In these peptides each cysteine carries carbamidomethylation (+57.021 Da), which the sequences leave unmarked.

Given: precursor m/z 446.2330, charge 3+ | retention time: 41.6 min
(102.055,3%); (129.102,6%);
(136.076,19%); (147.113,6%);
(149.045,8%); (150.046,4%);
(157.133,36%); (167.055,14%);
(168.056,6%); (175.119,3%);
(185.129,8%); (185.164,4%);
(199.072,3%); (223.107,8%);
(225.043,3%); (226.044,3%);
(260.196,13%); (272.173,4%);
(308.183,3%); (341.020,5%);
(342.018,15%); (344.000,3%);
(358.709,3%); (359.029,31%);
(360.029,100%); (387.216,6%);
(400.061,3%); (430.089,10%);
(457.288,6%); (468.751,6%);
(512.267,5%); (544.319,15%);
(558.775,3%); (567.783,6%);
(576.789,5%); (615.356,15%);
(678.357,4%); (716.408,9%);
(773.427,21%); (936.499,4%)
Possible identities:
1) AIESYGTASGKPR, 99%
PTMs: none | Formula: C57H93N17O20 | Protein match: Peptidyl-prolyl cis-trans isomerase C, mitochondrial (CPR3, P25719) | Protein positions: 159-171 | Organism: Saccharomyces cerevisiae | Neutral mass: 1335.677 Da | Order taken from the database: A1-I2, G10-K11
Identified fragments: immonium E at 102.055; immonium Y at 136.076; a2 at 157.133; y1 at 175.119; b2 at 185.129; y2 at 272.173; y6(2+) at 308.183; y7(2+) at 358.709; y8(2+) at 387.216; y4 at 457.288; y9(2+) at 468.751; y10(2+) at 512.267; y5 at 544.319; y11-H2O(2+) at 567.783; y11(2+) at 576.789; y6 at 615.356; y7 at 716.408; y8 at 773.427; y9 at 936.499

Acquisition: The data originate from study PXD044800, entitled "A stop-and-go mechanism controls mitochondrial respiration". Sample: Saccharomyces cerevisiae. The sample: material: mitochondria. The proteins underwent trypsin digestion. Acquisition was done on Orbitrap Exploris 480.